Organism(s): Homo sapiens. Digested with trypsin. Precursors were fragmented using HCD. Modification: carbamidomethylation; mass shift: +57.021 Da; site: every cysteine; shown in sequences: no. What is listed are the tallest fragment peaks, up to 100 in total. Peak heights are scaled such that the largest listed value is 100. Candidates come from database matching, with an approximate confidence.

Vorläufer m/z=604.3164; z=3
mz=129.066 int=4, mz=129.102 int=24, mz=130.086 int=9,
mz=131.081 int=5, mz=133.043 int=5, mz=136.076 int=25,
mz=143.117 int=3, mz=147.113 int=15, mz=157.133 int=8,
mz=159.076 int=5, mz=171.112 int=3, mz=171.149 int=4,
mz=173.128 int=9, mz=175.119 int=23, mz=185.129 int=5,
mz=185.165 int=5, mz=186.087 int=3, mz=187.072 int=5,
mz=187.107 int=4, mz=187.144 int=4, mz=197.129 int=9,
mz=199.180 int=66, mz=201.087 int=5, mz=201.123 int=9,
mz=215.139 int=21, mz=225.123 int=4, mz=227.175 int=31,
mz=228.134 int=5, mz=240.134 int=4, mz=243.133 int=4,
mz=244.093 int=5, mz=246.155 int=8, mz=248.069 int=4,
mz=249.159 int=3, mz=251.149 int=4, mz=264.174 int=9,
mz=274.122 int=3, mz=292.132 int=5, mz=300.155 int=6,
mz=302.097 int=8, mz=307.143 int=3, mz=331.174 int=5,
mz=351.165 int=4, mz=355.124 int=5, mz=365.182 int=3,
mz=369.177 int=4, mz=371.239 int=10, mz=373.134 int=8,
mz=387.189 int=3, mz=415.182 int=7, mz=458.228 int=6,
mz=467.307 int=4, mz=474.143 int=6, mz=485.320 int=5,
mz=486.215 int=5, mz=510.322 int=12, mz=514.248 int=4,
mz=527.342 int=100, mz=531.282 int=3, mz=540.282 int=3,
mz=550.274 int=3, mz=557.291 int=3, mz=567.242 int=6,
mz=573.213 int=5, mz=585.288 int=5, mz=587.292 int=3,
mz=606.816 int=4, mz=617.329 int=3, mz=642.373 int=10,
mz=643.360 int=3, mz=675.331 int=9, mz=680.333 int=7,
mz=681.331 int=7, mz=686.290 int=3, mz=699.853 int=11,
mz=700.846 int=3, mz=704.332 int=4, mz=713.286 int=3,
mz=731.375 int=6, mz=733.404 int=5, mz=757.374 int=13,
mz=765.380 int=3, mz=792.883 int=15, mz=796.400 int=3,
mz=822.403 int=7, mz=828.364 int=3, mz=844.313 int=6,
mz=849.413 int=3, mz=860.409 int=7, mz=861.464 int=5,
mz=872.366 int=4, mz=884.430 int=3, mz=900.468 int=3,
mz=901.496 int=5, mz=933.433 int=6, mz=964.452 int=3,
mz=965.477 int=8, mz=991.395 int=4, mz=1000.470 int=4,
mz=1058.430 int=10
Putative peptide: ILAN(+0.98)GEIVQDDDPRVR
Posterior probability: 99%
Modifications: deamidation on N4; Molecular formula: C76H127N23O28; Theoretical neutral mass: 1809.9221 Da; Taxon: Homo sapiens; Neutral mass: 1809.927 Da; Residues whose order the peaks leave open: G5-E6, Q9-D11, P13-V15
Assigned peaks: 175.119 is y1+; 199.180 is a2+; 227.175 is b2+; 244.093 is int. AN(+0.98)G; 264.174 is y4++; 300.155 is int. LAN(+0.98); 302.097 is int. N(+0.98)GE; 373.134 is int. AN(+0.98)GE; 415.182 is int. N(+0.98)GEI; 474.143 is int. QDDD; 510.322 is y4-NH3+; 527.342 is y4+; 550.274 is y9++; 606.816 is y10++; 642.373 is y5+; 699.853 is y12++; 757.374 is y13++; 792.883 is y14++; 849.413 is y15++; 1000.470 is y8+